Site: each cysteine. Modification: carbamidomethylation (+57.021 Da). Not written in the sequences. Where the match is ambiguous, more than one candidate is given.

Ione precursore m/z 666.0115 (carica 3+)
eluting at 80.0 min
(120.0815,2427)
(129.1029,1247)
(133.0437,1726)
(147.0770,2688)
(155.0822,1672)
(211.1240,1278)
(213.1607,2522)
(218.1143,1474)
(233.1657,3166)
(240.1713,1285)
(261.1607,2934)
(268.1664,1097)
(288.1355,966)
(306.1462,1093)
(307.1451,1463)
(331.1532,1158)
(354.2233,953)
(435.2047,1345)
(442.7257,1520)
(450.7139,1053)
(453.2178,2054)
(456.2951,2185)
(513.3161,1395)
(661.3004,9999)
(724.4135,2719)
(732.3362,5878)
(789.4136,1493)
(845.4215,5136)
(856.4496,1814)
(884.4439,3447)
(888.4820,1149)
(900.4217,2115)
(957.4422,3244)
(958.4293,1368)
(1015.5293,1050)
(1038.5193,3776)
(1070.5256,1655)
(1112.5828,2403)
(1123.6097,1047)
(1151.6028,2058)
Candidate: SRLVGPNCPGIIAPEQCK
Confidence in the match: 99%
Formula: C84H142N26O26S2; Monoisotopic mass: 1995.0030 Da; Error: +4.8 ppm; Explained intensity: 64%; Bonds covered: 11 of 17; Species: Drosophila melanogaster; Observed mass: 1995.013 Da
Assigned peaks:
* 661.3004 = y5
* 732.3362 = y6
* 845.4215 = y7
* 1038.5193 = b10
* 884.4439 = b8
* 724.4135 = b7
* 213.1607 = int(LV)
* 1112.5828 = y10
* 456.2951 = b4
* 1151.6028 = b11
* 856.4496 = a8
* 133.0437 = imm. C(cam)
* 155.0822 = int(GP)
* 442.7257 = b8^2+
* 307.1451 = y2
* 513.3161 = b5
* 435.2047 = y3
* 129.1029 = y1-H2O
* 331.1532 = y5^2+
* 268.1664 = int(PGI)
* 1015.5293 = y9
* 1123.6097 = a11

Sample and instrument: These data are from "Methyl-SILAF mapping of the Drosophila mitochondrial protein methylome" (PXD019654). Source organism: Drosophila melanogaster. The protein sample was treated with trypsin for digestion. Which fragmentation method? HCD.